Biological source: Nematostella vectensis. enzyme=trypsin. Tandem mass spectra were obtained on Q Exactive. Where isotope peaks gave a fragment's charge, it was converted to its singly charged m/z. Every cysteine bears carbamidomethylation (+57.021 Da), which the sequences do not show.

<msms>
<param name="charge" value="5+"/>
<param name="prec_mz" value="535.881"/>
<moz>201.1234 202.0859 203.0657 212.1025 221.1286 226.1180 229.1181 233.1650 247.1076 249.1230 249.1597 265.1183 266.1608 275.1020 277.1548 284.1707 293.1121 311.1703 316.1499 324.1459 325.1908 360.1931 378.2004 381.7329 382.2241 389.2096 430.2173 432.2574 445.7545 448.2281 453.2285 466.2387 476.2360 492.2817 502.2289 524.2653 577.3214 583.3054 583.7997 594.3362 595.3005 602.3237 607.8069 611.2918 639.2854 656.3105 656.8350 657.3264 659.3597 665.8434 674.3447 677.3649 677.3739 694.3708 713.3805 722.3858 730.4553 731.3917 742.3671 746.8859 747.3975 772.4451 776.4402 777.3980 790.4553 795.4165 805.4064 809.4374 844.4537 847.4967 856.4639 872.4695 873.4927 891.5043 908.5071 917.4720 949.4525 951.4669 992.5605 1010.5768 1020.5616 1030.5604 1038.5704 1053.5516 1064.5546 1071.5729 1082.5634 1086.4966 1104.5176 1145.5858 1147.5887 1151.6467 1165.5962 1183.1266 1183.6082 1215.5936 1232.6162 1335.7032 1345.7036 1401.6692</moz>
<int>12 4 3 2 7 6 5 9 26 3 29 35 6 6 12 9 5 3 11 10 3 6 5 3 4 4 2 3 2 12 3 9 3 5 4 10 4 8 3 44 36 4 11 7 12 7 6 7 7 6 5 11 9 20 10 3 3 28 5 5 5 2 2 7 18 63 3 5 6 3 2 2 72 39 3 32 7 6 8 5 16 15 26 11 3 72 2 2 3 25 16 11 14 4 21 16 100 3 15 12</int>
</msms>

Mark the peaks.
284.1707: y2, 594.3362: y5, 731.3917: y6, 917.4720: y7, 1030.5604: y8, 1145.5858: y9, 1232.6162: y10, 1345.7036: y11, 746.8859: y12^2, 293.1121: b2, 1082.5634: b9, 1183.6082: b10, 665.8434: b11^2, 722.3858: b12^2, 266.1608: y2-H2O, 1215.5936: y10-NH3, 607.8069: y10-H2O^2, 1183.1266: y20-H2O^2, 275.1020: b2-H2O, 656.3105: b5-H2O, 951.4669: b8-H2O, 476.2360: b8-H2O^2, 1064.5546: b9-H2O, 1165.5962: b10-H2O, 583.3054: b10-H2O^2, 583.7997: b10-NH3^2, 656.8350: b11-H2O^2, 657.3264: b11-NH3^2, 713.3805: b12-H2O^2, 265.1183: a2, 311.1703: int. PNV, 316.1499: int. ISD, 448.2281: int. HPNV, 502.2289: int. SDIW, 677.3739: int. PQRPPT

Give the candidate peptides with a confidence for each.
* EYPQRPPTLTFISDIWHPNVHK [0.99]

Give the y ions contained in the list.
y2, y5, y6, y7, y8, y9, y10, y11 and y12.

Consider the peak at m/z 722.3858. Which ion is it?
m/z 722.3858 is assigned as b12^2, that is, the first 12 residues (EYPQRPPTLTFI), charge 2+.

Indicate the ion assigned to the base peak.
That's y10 at m/z 1232.6162, in other words the last 10 residues (SDIWHPNVHK), charge 1+.